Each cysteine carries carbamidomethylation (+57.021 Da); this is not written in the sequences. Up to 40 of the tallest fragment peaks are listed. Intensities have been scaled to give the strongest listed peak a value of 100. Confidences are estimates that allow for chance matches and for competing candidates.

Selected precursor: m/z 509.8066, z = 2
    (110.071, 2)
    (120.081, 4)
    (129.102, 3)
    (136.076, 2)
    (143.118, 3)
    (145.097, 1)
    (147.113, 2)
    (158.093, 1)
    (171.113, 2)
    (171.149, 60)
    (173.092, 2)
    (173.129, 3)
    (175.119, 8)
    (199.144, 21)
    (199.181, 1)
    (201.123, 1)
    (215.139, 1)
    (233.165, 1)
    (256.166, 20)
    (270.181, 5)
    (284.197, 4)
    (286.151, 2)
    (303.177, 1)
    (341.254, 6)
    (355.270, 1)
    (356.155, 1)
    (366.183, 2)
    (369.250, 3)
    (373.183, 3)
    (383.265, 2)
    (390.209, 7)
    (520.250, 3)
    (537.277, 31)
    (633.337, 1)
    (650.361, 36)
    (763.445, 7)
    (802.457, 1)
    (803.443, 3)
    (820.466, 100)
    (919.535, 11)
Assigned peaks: 175.119 = y1, 303.177 = y2, 390.209 = y3, 537.277 = y4, 650.361 = y5, 763.445 = y6, 820.466 = y7, 919.535 = y8, 199.144 = b2, 256.166 = b3, 369.250 = b4, 158.093 = y1-NH3, 286.151 = y2-NH3, 373.183 = y3-NH3, 520.250 = y4-NH3, 633.337 = y5-NH3, 802.457 = y7-H2O, 803.443 = y7-NH3, 171.149 = a2, 341.254 = a4, 143.118 = int(GL-CO), 171.113 = int(GL), 270.181 = int(VGL), 284.197 = int(GLI), 383.265 = int(VGLI), 120.081 = imm. F
Ranking:
#1 VVGLIFSQR (99%)
Elemental formula: C47H79N13O12
Bond coverage: 8 of 8
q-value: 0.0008
Order not shown by the fragments: none

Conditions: The proteins were cleaved with trypsin. Spectra were recorded on Orbitrap Exploris 480 using HCD fragmentation.